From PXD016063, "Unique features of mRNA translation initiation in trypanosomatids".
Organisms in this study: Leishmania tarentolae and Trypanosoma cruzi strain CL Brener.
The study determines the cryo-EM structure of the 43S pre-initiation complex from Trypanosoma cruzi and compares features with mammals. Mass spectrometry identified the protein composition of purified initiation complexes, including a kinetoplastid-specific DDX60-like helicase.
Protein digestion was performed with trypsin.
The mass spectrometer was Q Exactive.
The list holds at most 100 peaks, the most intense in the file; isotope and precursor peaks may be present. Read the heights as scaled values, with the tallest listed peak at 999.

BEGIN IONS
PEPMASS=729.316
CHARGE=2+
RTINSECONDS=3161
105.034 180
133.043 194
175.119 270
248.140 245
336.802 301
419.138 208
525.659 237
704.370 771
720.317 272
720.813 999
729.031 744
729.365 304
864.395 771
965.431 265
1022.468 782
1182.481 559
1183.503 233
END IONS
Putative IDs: {"QFC(+57.02)GTC(+57.02)GSGNTLR": "secure"}
Modifications: carbamidomethylation on C3 and carbamidomethylation on C6 | Chemical formula: C57H92N20O21S2 | Calculated monoisotopic mass: 1456.6187 Da | Intensity explained: 73% | Bond coverage: 6 of 12 | From protein: RNA-binding protein NOB1 (Tc00.1047053510423.40, Q4D153) | Residues the ladder does not order: Q1-F2, G7-L12
Peak labels: y1 175.119, y7 704.370, y8 864.395, y9 965.431, y10 1022.468, y11 1182.481, b3-NH3 419.138, a2 248.140, parent-H2O²⁺ 720.317, parent-NH3²⁺ 720.813, C(cam) immonium 133.043